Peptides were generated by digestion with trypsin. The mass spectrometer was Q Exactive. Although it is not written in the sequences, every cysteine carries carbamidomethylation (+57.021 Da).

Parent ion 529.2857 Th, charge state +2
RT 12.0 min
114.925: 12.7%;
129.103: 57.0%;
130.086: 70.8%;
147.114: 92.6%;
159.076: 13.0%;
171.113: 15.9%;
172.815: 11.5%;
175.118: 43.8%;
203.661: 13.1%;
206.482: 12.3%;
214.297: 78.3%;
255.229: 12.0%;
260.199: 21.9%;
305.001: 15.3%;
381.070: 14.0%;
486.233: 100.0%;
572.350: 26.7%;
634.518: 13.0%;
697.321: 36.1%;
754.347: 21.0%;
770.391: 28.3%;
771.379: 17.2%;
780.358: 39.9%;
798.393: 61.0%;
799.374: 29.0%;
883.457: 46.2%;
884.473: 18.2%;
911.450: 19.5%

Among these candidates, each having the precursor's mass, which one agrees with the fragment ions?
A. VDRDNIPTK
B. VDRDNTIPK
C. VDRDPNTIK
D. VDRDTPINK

VDRDPNTIK, candidate C. Totals of matched b and y ions: 4 for A, 4 for B, 6 for C and 4 for D.

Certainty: 98%
Labelled peaks: 147.114 y1; 260.199 y2; 572.350 y5; 486.233 b4; 697.321 b6; 798.393 b7; 911.450 b8; 129.103 y1-H2O; 130.086 y1-NH3; 780.358 b7-H2O